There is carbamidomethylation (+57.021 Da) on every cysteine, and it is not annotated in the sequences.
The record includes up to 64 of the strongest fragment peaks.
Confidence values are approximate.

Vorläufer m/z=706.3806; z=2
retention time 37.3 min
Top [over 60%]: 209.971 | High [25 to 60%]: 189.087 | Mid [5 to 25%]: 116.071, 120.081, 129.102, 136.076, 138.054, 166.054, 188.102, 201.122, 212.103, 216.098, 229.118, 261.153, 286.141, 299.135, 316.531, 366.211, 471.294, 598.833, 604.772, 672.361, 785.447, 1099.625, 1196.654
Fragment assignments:
261.153 y2
471.294 y4
672.361 y6
785.447 y7
1099.625 y10
1196.654 y11
598.833 y11++
216.098 b2
129.102 y1-H2O
188.102 a2
299.135 internal PNS
Potential peptides:
1. NTPNSILSNPLNK, 99%
Elemental formula: C60H102N18O21 | Error: -0.0 ppm | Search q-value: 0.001 | Protein match: Transmembrane protein (DDB_G0275799, Q553I2) | Precursor neutral mass: 1410.747 Da | Residues the ladder does not order: N1-T2, N4-I6, S8-N9, P10-L11, N12-K13

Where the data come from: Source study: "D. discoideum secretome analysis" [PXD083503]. The sample analysed here came from Dictyostelium discoideum. Conditions of this sample: material: culture supernatant (secretome); treatment: starvation; time: 6 h; medium: phosphate buffer-sorbitol with 100 µM CaCl2. Proteolysis: trypsin. Spectra were acquired on Q Exactive.